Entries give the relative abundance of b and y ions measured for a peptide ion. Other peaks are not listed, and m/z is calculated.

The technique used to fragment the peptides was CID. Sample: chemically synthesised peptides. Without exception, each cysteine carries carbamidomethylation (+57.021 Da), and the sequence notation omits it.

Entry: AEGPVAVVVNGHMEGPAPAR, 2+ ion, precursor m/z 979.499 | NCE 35
(1783.88, 8) <b19>,
(1615.79, 12) <b17>,
(1603.84, 2) <y16>,
(1544.75, 2) <b16>,
(1504.77, 17) <y15>,
(1447.70, 7) <b15>,
(1433.73, 42) <y14>,
(1390.68, 40) <b14>,
(1334.66, 100) <y13>,
(1261.64, 16) <b13>,
(1235.59, 77) <y12>,
(1136.53, 74) <y11>,
(1130.60, 14) <b12>,
(1022.48, 42) <y10>,
(993.54, 6) <b11>,
(965.46, 21) <y9>,
(943.98, 10) <y19++>,
(936.51, 13) <b10>,
(892.44, 3) <b19++>,
(879.46, 64) <y18++>,
(850.95, 16) <y17++>,
(828.40, 29) <y8>,
(822.47, 13) <b9>,
(802.42, 1) <y16++>,
(752.89, 13) <y15++>,
(723.40, 19) <b8>,
(717.37, 5) <y14++>,
(697.36, 17) <y7>,
(695.84, 2) <b14++>,
(667.84, 4) <y13++>,
(631.32, 2) <b13++>,
(624.34, 16) <b7>,
(568.32, 41) <y6>,
(525.27, 7) <b6>,
(511.30, 9) <y5>,
(454.23, 3) <b5>,
(343.21, 6) <y3>

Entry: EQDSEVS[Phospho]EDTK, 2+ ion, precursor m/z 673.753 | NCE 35
(1099.35, 7) <b9>,
(1089.40, 16) <y9>,
(984.32, 5) <b8>,
(974.37, 17) <y8>,
(887.34, 1) <y7>,
(758.30, 35) <y6>,
(688.28, 5) <b6>,
(659.23, 100) <y5>,
(609.23, 4) <y10++>,
(589.21, 5) <b5>,
(545.20, 6) <y9++>,
(492.23, 7) <y4>,
(487.69, 2) <y8++>,
(460.17, 1) <b4>,
(373.14, 3) <b3>,
(363.19, 10) <y3>,
(258.11, 3) <b2>,
(248.16, 15) <y2>

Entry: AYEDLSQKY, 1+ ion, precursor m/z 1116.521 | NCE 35
(1045.48, 9) <y8>,
(935.45, 52) <b8>,
(882.42, 46) <y7>,
(807.35, 92) <b7>,
(753.38, 77) <y6>,
(679.29, 71) <b6>,
(638.35, 84) <y5>,
(592.26, 100) <b5>,
(525.27, 80) <y4>,
(479.18, 46) <b4>,
(438.23, 19) <y3>,
(364.15, 10) <b3>,
(310.18, 2) <y2>

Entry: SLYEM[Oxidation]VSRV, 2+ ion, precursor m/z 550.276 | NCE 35
(982.47, 6) <b8>,
(899.43, 19) <y7>,
(826.37, 8) <b7>,
(739.33, 9) <b6>,
(736.37, 16) <y6>,
(640.26, 4) <b5>,
(607.32, 8) <y5>,
(506.76, 7) <y8++>,
(493.23, 8) <b4>,
(491.74, 100) <b8++>,
(460.29, 15) <y4>,
(450.22, 43) <y7++>,
(368.69, 1) <y6++>,
(364.19, 6) <b3>,
(361.22, 14) <y3>,
(304.17, 2) <y5++>,
(274.19, 13) <y2>,
(201.12, 7) <b2>

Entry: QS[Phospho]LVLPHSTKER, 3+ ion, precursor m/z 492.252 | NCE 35
(855.41, 2) <b7>,
(854.45, 2) <y7>,
(757.40, 3) <y6>,
(673.85, 2) <y11++>,
(650.82, 1) <b11++>,
(621.30, 2) <b5>,
(620.34, 4) <y5>,
(590.35, 4) <y10++>,
(586.30, 1) <b10++>,
(533.80, 16) <y9++>,
(522.25, 1) <b9++>,
(508.22, 2) <b4>,
(484.27, 60) <y8++>,
(471.73, 6) <b8++>,
(432.26, 3) <y3>,
(428.21, 100) <b7++>,
(409.15, 2) <b3>,
(379.20, 9) <y6++>,
(310.67, 67) <y5++>,
(296.06, 1) <b2>,
(175.12, 4) <y1>